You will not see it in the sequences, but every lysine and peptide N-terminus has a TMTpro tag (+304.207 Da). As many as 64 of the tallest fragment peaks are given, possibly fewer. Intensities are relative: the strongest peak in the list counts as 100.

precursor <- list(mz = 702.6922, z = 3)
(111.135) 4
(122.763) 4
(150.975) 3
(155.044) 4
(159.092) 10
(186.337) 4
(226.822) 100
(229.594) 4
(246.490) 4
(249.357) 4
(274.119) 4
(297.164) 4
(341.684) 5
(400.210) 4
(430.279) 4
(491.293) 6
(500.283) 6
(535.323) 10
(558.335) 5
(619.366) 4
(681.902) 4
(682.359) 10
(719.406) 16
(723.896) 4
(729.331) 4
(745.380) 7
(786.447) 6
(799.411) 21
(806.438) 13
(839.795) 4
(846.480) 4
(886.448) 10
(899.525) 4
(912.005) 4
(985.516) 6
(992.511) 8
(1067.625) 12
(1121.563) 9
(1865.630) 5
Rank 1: WVESWEVSPMAPVER 99%
Calculated mass: 2105.0577 Da
Error: -1.4 ppm
Explained intensity: 32%
Cleavages seen: 8 of 14
Species: Bdellovibrio bacteriovorus
Neutral mass: 2105.055 Da
Marked peaks: 799.411 (y7) | 719.406 (b3) | 806.438 (b4) | 159.092 (imm. W) | 886.448 (y8) | 1121.563 (b6) | 992.511 (b5) | 500.283 (y4) | 491.293 (b1) | 985.516 (y9) | 400.210 (y7++)
Probable second peptide in the scan: VM(ox)MIDEPAILDQAIAR/3 at m/z 702.71, with 430.279 (y4) | 558.335 (y5) | 682.359 (b3) | 786.447 (y7) | 1067.625 (y10)

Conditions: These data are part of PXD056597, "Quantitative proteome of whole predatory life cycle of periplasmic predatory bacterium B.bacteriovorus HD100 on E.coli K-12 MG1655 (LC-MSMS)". This sample is of Bdellovibrio bacteriovorus HD100 origin. Sample conditions: strain: HD100 and K-12 MG1655; material: cell pellet; genotype: wild type; medium: Ca/HEPES buffer. Digestion was done with trypsin. Recorded on Orbitrap Fusion Lumos.